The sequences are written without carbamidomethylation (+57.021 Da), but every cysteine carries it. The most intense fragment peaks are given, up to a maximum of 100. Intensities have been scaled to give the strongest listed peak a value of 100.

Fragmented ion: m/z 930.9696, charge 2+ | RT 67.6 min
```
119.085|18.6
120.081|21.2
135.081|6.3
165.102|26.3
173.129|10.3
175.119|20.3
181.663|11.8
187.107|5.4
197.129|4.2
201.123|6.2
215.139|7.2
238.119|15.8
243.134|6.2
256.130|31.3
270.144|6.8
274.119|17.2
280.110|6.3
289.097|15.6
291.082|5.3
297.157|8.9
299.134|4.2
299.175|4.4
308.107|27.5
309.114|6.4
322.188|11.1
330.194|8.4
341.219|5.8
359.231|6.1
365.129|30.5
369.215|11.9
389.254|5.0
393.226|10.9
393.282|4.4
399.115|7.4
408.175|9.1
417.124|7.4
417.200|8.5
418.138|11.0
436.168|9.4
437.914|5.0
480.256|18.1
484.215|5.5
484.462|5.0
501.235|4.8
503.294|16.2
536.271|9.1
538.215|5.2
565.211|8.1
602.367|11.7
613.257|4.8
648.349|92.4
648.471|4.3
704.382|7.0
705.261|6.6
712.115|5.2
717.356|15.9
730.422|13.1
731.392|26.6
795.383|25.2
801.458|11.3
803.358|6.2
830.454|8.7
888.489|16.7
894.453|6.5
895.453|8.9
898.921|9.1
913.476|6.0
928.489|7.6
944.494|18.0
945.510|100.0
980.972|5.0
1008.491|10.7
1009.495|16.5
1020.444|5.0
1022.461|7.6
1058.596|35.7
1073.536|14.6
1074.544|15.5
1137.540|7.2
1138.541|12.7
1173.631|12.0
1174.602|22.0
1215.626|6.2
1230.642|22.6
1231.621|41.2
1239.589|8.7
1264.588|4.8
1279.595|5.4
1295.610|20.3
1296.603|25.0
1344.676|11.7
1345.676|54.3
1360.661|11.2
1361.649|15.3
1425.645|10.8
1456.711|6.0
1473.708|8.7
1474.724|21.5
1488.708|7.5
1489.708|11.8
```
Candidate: VSSIEN[Deamidated]GDIGSAQVNTLR
Confidence: 95%
Mods: deamidation on N6
Molecular formula: C76H129N23O31
Calculated mass: 1859.9225 Da
Explained intensity: 30%
From protein: Putative antitoxin HigA2 (higA2, O53467)
Order taken from the database: V1-S2, S3-I4, T16-L17
Peak identities: 175.12: y1, 187.11: b2, 256.13: b3-H2O, 369.22: b4-H2O, 389.25: y3, 417.12: EN[Deamidated]GD internal, 417.20: SSIE internal, 503.29: y4, 602.37: y5, 730.42: y6, 801.46: y7, 888.49: y8, 928.49: y9-NH3, 945.51: y9, 1058.60: y10, 1173.63: y11, 1230.64: y12, 1345.68: y13, 1456.71: y14-H2O, 1474.72: y14

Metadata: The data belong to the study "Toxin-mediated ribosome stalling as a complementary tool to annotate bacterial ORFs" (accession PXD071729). Origin (species): Mycobacterium tuberculosis H37Rv. Digested with trypsin. Tandem mass spectra were obtained on Orbitrap Eclipse.